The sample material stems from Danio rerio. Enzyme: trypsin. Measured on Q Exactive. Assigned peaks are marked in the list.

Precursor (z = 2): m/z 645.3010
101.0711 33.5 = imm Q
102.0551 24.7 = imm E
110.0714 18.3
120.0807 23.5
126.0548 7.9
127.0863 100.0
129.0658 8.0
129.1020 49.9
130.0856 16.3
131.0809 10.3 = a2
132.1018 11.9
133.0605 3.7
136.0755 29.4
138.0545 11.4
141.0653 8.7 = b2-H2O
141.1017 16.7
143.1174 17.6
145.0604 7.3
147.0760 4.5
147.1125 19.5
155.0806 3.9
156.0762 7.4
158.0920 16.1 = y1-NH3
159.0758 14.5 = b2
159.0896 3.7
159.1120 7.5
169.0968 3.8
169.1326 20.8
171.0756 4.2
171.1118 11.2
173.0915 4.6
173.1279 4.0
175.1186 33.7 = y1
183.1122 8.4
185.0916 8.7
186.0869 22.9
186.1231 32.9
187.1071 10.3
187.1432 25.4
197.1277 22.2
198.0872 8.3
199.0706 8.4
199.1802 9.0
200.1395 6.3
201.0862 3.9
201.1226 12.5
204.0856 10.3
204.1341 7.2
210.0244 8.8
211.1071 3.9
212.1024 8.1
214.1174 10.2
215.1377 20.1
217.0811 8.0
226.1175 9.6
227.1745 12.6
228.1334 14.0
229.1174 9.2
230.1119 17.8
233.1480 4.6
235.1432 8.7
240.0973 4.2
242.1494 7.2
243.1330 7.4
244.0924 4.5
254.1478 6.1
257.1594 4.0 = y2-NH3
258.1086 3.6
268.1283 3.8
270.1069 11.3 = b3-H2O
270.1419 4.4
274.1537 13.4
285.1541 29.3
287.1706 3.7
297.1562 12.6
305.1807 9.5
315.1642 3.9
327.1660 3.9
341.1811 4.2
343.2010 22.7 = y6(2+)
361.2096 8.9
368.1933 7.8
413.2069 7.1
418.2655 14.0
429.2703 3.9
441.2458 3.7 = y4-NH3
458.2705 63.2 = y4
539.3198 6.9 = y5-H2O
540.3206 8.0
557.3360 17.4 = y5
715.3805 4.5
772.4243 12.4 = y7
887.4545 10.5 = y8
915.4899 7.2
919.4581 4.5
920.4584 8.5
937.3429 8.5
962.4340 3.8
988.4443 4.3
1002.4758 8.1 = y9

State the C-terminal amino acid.
Residue: arginine (R).

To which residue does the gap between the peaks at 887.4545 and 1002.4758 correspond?
Between the peaks lies a gap of 115.0213, matching aspartate (D), for which the residue mass is 115.0269.

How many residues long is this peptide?
12 residues long.

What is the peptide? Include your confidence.
  ASEDDSQVPSVR - 99%

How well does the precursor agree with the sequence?
Error in ppm: -1.6 (calculated m/z 645.3020).

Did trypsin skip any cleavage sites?
Zero.